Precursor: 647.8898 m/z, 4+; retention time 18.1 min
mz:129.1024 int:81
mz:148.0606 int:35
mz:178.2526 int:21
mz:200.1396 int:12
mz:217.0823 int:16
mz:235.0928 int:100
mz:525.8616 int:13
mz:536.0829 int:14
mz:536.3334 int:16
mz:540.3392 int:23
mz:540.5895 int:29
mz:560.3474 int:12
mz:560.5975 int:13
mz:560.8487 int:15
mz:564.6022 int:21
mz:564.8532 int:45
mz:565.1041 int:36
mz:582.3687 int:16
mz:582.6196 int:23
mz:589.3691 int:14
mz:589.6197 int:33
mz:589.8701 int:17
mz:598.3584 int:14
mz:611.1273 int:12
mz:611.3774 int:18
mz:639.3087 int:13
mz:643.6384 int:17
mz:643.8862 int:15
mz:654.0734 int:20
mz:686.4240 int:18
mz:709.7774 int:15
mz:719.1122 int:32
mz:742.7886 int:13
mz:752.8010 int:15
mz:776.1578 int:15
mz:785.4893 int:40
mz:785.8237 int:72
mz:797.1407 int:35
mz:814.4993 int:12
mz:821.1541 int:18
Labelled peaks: {"148.06": "y1", "235.09": "y2", "797.14": "y24+++", "200.14": "b2", "525.86": "b10++", "785.49": "b24+++", "814.50": "b25+++", "217.08": "y2-H2O", "643.64": "p-NH3++++", "643.89": "p-NH3++++ isotope", "785.82": "b24+++ isotope"}
Top candidate: KAPVKKKAAKKAGGTPRKASGPPVSE (confidence 60%)

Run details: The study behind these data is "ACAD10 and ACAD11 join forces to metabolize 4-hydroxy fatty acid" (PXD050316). Sample source (organism): Homo sapiens. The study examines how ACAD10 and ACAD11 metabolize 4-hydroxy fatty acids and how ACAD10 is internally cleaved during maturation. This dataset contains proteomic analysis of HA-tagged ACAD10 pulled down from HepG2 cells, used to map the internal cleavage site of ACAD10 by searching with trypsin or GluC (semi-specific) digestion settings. Experimental condition: material: cell lysate affinity pull-down; extract: anti-HA pull-down. Proteins were proteolysed with Glu-C. Precursors were fragmented using HCD; instrument: Orbitrap Fusion Lumos.